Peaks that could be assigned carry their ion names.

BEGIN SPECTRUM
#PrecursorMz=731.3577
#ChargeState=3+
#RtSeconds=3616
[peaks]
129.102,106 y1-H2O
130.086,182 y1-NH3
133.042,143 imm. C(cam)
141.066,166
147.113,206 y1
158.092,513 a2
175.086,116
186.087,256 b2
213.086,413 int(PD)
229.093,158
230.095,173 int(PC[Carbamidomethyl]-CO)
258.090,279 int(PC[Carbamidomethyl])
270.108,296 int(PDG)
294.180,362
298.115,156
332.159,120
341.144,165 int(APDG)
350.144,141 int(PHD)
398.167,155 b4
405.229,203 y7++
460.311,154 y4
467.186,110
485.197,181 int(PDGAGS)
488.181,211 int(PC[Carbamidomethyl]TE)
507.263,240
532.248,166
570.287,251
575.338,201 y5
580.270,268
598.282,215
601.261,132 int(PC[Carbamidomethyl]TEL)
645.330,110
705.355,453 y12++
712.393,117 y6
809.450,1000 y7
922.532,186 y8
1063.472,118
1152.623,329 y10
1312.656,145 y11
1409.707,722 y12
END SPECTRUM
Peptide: NAPDGAGSLPC[Carbamidomethyl]TELPHDLSLK (very high, 99%)
Mods: carbamidomethylation on C11
Intensity explained: 73%
Bonds covered: 11 of 20
Protein: Reticulon-4 (RTN4, Q9NQC3)
Position in protein: 902-922
Neutral mass: 2191.051 Da
Order taken from the database: N1-A2, P3-D4, G5-L9, T12-E13, L18-L20

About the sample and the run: This one is from Homo sapiens. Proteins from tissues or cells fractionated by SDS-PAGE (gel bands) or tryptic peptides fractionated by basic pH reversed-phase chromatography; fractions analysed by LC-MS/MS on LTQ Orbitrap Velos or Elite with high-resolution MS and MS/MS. Sample details: clinical group: histologically normal; time: adult; material: retina; extract: basic reversed-phase peptide fractionation; method: basic reversed-phase fractionation, LTQ Orbitrap Elite; fraction: 08. The technique used to fragment the peptides was HCD.